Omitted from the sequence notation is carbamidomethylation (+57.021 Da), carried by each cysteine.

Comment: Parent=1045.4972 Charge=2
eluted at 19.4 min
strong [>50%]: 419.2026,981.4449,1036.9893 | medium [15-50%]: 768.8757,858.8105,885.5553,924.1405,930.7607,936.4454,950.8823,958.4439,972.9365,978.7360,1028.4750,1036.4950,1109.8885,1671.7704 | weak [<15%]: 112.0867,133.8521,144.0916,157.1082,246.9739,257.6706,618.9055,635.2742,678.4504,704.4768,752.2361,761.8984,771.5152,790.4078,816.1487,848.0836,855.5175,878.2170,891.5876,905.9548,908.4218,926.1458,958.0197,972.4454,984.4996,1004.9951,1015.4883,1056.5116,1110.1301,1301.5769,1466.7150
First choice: RFDSELSQAHEETQREK (confidence 90%)
Molecular formula: C86H136N28O33
Precursor error: -1.2 ppm
Backbone bonds with an ion: 5 of 16
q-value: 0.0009
Source protein: Unconventional myosin-XVIIIa (Myo18a, Q9JMH9)
Organism: Mus musculus
Order taken from the database: R1-D3, S4-E5, L6-A9, H10-E11, E12-E16
Fragment ions:
Imm-R-NH3: 112.0867
b3: 419.2026
b5: 635.2742
y6: 790.4078
y16-H2O^2+: 958.4439
b16^2+: 972.4454
parent-H2O^2+: 1036.4950
parent-NH3^2+: 1036.9893
y8: 1056.5116
y14: 1671.7704

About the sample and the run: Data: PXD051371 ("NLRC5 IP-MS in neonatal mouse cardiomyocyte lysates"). The sample was taken from Mus musculus. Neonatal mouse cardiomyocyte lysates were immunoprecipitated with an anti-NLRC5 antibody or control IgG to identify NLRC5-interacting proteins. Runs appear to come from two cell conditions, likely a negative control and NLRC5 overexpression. Cleaved with trypsin. Data were collected with HCD fragmentation on Q Exactive HF.